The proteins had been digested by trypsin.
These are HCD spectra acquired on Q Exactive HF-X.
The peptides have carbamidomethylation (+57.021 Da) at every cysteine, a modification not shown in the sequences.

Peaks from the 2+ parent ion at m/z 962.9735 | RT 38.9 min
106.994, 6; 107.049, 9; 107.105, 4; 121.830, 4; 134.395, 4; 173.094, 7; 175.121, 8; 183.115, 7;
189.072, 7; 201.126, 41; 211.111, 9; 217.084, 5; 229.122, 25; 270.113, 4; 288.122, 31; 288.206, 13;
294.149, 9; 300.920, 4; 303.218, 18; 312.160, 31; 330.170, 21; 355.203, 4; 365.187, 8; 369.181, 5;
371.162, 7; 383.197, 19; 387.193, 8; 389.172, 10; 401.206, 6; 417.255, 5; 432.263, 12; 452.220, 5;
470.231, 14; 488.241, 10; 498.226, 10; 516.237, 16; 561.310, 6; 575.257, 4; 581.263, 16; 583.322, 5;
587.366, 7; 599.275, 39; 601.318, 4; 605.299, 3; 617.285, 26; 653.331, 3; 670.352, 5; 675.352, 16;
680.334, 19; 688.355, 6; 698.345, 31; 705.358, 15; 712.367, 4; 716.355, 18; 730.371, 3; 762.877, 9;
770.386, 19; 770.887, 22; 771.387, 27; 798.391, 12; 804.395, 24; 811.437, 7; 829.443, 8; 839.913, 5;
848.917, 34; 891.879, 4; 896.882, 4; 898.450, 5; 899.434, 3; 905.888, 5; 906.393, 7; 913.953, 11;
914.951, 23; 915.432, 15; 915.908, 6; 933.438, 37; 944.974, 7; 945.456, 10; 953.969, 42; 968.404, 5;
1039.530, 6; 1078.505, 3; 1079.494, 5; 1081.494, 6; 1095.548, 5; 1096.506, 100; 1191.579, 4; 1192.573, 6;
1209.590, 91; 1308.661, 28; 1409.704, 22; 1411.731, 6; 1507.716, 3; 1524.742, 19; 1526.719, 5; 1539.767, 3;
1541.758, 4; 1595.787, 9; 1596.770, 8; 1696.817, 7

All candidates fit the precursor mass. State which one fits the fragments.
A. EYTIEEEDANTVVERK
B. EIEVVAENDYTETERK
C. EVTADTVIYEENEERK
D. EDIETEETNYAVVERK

EVTADTVIYEENEERK, candidate C. Number of matched b and y ions: 3 for A, 4 for B, 25 for C and 3 for D.

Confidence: 99%
What each peak is: 173.094 is TA internal, 201.126 is a2, 211.111 is b2-H2O, 217.084 is DT internal, 229.122 is b2, 270.113 is TAD-H2O internal, 288.122 is TAD internal, 303.218 is y2, 312.160 is b3-H2O, 330.170 is b3, 383.197 is b4-H2O, 387.193 is VTAD internal, 389.172 is TADT internal, 401.206 is b4, 432.263 is y3, 488.241 is a5, 498.226 is b5-H2O, 516.237 is b5, 561.310 is y4, 599.275 is b6-H2O, 605.299 is y9(2+), 617.285 is b6, 675.352 is y5, 698.345 is b7-H2O, 705.358 is y11(2+), 716.355 is b7, 762.877 is y12(2+), 798.391 is y13(2+), 804.395 is y6, 811.437 is b8-H2O, 829.443 is b8, 839.913 is y14-H2O(2+), 848.917 is y14(2+), 898.450 is y15(2+), 915.432 is y7-H2O, 933.438 is y7, 953.969 is parent-H2O(2+), 1078.505 is y8-H2O, 1096.506 is y8, 1191.579 is y9-H2O, 1192.573 is y9-NH3, 1209.590 is y9, 1308.661 is y10, 1409.704 is y11, 1507.716 is y12-NH3, 1524.742 is y12, 1595.787 is y13, 1696.817 is y14